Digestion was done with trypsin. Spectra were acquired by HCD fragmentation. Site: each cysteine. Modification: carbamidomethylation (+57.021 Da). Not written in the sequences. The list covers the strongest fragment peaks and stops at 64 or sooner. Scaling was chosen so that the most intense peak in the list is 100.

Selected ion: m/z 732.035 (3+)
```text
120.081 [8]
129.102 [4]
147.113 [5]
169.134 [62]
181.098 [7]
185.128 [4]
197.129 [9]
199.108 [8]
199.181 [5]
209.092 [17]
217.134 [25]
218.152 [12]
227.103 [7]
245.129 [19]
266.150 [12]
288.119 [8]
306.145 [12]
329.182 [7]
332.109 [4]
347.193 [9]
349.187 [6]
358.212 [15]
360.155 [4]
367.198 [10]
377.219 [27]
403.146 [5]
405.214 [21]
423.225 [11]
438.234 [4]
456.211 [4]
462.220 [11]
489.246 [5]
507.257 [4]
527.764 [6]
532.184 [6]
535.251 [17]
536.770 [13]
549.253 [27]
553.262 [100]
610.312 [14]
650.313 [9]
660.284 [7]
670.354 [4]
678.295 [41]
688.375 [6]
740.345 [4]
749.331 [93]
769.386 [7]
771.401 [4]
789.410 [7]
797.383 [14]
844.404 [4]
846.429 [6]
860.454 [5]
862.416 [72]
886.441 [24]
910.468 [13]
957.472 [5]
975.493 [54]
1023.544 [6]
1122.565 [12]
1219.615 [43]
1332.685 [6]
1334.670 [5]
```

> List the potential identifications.
1. EPPVPPATADPFLLAESDEAK (confidence 99%)

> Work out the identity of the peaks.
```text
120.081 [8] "immonium F"
129.102 [4] "y1-H2O"
147.113 [5] "y1"
169.134 [62] "int(PV-CO)"
181.098 [7] "?"
185.128 [4] "int(LA)"
197.129 [9] "int(PV)"
199.108 [8] "a2"
199.181 [5] "?"
209.092 [17] "b2-H2O"
217.134 [25] "int(PF-CO)"
218.152 [12] "y2"
227.103 [7] "b2"
245.129 [19] "int(PF)"
266.150 [12] "int(PPA)"
288.119 [8] "int(TAD)"
306.145 [12] "b3-H2O"
329.182 [7] "y3-H2O"
332.109 [4] "int(ESD)"
347.193 [9] "y3"
349.187 [6] "?"
358.212 [15] "int(PFL)"
360.155 [4] "int(DPF)"
367.198 [10] "int(PPAT)"
377.219 [27] "?"
403.146 [5] "int(AESD)"
405.214 [21] "b4-H2O"
423.225 [11] "b4"
438.234 [4] "int(PPATA)"
456.211 [4] "int(PATAD)"
462.220 [11] "y4"
489.246 [5] "?"
507.257 [4] "?"
527.764 [6] "?"
532.184 [6] "?"
535.251 [17] "?"
536.770 [13] "?"
549.253 [27] "y5"
553.262 [100] "int(PPATAD)"
610.312 [14] "y11²⁺"
650.313 [9] "?"
660.284 [7] "y6-H2O"
670.354 [4] "b7-H2O"
678.295 [41] "y6"
688.375 [6] "b7"
740.345 [4] "?"
749.331 [93] "y7"
769.386 [7] "?"
771.401 [4] "b8-H2O"
789.410 [7] "b8"
797.383 [14] "?"
844.404 [4] "y8-H2O"
846.429 [6] "?"
860.454 [5] "b9"
862.416 [72] "y8"
886.441 [24] "y17²⁺"
910.468 [13] "?"
957.472 [5] "b10-H2O"
975.493 [54] "?"
1023.544 [6] "?"
1122.565 [12] "y10"
1219.615 [43] "?"
1332.685 [6] "b13"
1334.670 [5] "?"
```

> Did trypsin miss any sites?
No, none.

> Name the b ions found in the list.
b2, b4, b7, b8, b9 and b13.

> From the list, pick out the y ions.
y1, y2, y3, y4, y5, y6, y7, y8, y10, y11 and y17.